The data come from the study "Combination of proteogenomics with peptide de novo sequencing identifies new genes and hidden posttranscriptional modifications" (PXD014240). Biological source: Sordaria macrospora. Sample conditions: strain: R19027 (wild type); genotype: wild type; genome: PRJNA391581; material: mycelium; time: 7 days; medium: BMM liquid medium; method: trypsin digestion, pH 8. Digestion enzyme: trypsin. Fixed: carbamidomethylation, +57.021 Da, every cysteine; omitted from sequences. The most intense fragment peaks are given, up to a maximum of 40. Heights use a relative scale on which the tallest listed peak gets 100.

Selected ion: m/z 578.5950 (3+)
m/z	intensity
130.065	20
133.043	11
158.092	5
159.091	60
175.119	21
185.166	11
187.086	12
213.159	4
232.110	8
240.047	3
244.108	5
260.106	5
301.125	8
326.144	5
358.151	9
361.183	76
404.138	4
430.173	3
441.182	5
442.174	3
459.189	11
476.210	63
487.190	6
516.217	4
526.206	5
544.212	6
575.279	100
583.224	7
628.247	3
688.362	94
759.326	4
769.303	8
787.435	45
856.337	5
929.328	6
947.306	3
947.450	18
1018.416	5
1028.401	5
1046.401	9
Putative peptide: GGWGGEGWCVLVDGER 99%
Mods: only the fixed ones; Formula: C75H108N22O24S; Precursor mass error: +0.2 ppm; Intensity explained: 83%; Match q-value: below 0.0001; Protein match: CoA-binding domain-containing protein (SMACR_04741, A0A8S9A8U0); Location: 183-198; Observed mass: 1732.763 Da
Peak assignments: y5 (575.279), y6 (688.362), y3 (361.183), y4 (476.210), W immonium (159.091), y7 (787.435), y1 (175.119), C(cam) immonium (133.043), int VL-CO (185.166), b4 (358.151), int CV-CO (232.110), b8-H2O (769.303), b7-H2O (583.224), b9-H2O (929.328), b6 (544.212), b10-H2O (1028.401), b6-H2O (526.206), int GW (244.108), int CV (260.106), y1-NH3 (158.092), int VL (213.159), a6 (516.217), int GWC (404.138), int WGGE (430.173)